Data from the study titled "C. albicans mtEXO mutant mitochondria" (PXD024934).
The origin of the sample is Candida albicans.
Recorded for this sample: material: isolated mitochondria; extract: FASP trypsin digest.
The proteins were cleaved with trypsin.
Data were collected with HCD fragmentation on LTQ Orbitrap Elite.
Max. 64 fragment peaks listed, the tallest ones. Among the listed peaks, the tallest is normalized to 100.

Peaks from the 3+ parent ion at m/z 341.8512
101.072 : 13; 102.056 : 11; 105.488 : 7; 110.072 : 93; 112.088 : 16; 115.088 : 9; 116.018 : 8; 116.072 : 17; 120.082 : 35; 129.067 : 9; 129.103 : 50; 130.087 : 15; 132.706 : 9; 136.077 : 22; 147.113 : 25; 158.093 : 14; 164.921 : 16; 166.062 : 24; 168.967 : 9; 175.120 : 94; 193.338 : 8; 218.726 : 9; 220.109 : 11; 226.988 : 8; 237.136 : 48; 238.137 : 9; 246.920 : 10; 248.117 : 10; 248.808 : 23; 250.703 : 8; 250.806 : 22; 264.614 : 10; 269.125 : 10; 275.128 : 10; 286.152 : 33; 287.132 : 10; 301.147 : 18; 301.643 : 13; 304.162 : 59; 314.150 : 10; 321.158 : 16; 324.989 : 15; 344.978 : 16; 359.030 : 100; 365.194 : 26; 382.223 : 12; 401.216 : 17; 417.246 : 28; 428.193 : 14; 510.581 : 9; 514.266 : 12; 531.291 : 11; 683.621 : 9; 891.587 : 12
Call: VHQQNLER (99%)
Modified residues: none
Formula: C42H70N16O14
Cleavages seen: 6 of 7
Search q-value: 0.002
Protein match: Mitochondrial 37S ribosomal protein PET123 (CAALFM_C600550WA, Q59NG6)
Protein positions: 129-136
Organism: Candida albicans
Observed mass: 1022.532 Da
Residues whose order the peaks leave open: V1-H2
Identified fragments:
101.072 : 13 [Q immonium]; 102.056 : 11 [E immonium]; 105.488 : 7 [?]; 110.072 : 93 [H immonium]; 112.088 : 16 [R-NH3 immonium]; 115.088 : 9 [?]; 116.018 : 8 [?]; 116.072 : 17 [?]; 120.082 : 35 [?]; 129.067 : 9 [?]; 129.103 : 50 [?]; 130.087 : 15 [?]; 132.706 : 9 [?]; 136.077 : 22 [?]; 147.113 : 25 [?]; 158.093 : 14 [y1-NH3]; 164.921 : 16 [?]; 166.062 : 24 [?]; 168.967 : 9 [?]; 175.120 : 94 [y1]; 193.338 : 8 [?]; 218.726 : 9 [?]; 220.109 : 11 [?]; 226.988 : 8 [?]; 237.136 : 48 [b2]; 238.137 : 9 [b2 isotope]; 246.920 : 10 [?]; 248.117 : 10 [?]; 248.808 : 23 [?]; 250.703 : 8 [?]; 250.806 : 22 [?]; 264.614 : 10 [?]; 269.125 : 10 [?]; 275.128 : 10 [?]; 286.152 : 33 [y2-H2O]; 287.132 : 10 [y2-NH3]; 301.147 : 18 [?]; 301.643 : 13 [?]; 304.162 : 59 [y2]; 314.150 : 10 [?]; 321.158 : 16 [?]; 324.989 : 15 [?]; 344.978 : 16 [?]; 359.030 : 100 [?]; 365.194 : 26 [b3]; 382.223 : 12 [?]; 401.216 : 17 [?]; 417.246 : 28 [y3]; 428.193 : 14 [?]; 510.581 : 9 [?]; 514.266 : 12 [y4-NH3]; 531.291 : 11 [y4]; 683.621 : 9 [?]; 891.587 : 12 [?]